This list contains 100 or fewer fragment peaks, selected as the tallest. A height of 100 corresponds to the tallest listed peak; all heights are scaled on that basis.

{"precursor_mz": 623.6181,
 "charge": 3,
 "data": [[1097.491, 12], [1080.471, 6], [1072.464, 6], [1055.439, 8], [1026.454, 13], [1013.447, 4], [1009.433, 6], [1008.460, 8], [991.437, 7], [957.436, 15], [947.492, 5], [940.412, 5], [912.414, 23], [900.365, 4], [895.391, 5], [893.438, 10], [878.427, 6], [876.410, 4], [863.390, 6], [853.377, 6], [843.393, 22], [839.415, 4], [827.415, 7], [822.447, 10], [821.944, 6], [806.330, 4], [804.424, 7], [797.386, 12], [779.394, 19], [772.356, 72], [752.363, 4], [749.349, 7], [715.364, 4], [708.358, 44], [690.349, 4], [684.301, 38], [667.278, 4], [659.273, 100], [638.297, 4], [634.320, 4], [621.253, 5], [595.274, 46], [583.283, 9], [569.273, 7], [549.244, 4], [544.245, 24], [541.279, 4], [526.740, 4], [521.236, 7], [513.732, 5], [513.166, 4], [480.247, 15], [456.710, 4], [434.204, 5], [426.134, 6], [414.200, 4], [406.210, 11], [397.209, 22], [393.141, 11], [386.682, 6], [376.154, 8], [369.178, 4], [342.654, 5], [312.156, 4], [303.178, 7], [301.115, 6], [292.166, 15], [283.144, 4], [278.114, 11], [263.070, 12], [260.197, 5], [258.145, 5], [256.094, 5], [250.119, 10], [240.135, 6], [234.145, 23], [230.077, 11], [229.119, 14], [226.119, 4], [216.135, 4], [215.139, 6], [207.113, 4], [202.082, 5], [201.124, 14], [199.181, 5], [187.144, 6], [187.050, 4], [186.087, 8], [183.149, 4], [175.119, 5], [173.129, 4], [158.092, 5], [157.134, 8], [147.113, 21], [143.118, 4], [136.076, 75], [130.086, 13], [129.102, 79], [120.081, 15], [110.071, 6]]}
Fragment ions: 147.113 -> y1 +K; 234.145 -> y2 +S; 397.209 -> y3 +Y; 544.245 -> y4 +M(ox); 659.273 -> y5 +D; 772.356 -> y6 +L; 386.682 -> y6^2; 843.393 -> y7 +A; 957.436 -> y8 +N; 1072.464 -> y9 +D; 292.166 -> b2 +YK; 406.210 -> b3 +N; 569.273 -> b4 +Y; 684.301 -> b5 +D; 342.654 -> b5^2; 797.386 -> b6 +L; 912.414 -> b7 +D; 456.710 -> b7^2; 1026.454 -> b8 +N; 513.732 -> b8^2; 1097.491 -> b9 +A; 549.244 -> b9^2; 129.102 -> y1-H2O; 130.086 -> y1-NH3; 216.135 -> y2-H2O; 480.247 -> y4-CH4SO; 595.274 -> y5-CH4SO; 708.358 -> y6-CH4SO; 779.394 -> y7-CH4SO; 893.438 -> y8-CH4SO; 940.412 -> y8-NH3; 1008.460 -> y9-CH4SO; 1055.439 -> y9-NH3; 667.278 -> b5-NH3; 895.391 -> b7-NH3; 1009.433 -> b8-NH3; 1080.471 -> b9-NH3; 541.279 -> a4; 158.092 -> int(NA-CO); 186.087 -> int(NA); 201.124 -> int(DL-CO); 202.082 -> int(DN-CO); 229.119 -> int(DL); 230.077 -> int(DN); 250.119 -> int(NY-CO); 263.070 -> int(DM(ox)); 278.114 -> int(NY); 301.115 -> int(DNA); 376.154 -> int(LDM(ox)); 393.141 -> int(NYD); 414.200 -> int(LDNA); 426.134 -> int(DM(ox)Y); 513.166 -> int(DM(ox)YS); 521.236 -> int(KNYD); 136.076 -> Imm-Y
Proposed sequence: YKNYDLDNALDM(ox)YSK
Chance of being right: 99%
Mods: oxidation on M12 | Mass error: +1.4 ppm | Intensity explained: 79% | Bond coverage: 13 of 14

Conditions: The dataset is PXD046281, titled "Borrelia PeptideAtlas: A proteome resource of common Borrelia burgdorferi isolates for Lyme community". organism=Borreliella burgdorferi. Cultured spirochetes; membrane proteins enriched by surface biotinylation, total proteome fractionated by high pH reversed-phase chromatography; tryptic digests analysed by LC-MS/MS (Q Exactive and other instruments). Conditions of this sample: run type: fraction series; strain: B31-5A4; extract: total proteome, high pH reversed-phase fractionation; fraction: fraction 13.